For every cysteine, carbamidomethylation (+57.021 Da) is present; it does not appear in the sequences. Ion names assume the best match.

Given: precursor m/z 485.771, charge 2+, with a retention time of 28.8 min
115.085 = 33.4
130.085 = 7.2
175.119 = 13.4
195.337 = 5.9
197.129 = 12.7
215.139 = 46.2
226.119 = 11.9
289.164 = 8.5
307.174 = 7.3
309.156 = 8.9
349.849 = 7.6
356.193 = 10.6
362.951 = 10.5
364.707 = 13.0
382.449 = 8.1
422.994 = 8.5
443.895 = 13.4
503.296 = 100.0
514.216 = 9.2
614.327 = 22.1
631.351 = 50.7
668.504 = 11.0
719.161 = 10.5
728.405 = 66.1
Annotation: {"175.12": "y1", "289.16": "y2", "503.30": "y4", "631.35": "y5", "728.41": "y6", "364.71": "y6++", "614.33": "y5-NH3", "307.17": "y5-H2O++", "356.19": "y6-NH3++", "215.14": "a2", "226.12": "int PQ"}
Best hit: ELPQTINR, probability 99%
Elemental formula: C41H71N13O14 | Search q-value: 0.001 | Neutral mass: 969.527 Da | Order taken from the database: E1-L2, T5-I6

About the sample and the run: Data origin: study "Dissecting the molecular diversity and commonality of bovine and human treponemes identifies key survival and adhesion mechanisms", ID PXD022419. The sample: material: cell pellet. The digestion used trypsin. MS/MS acquired on Q Exactive.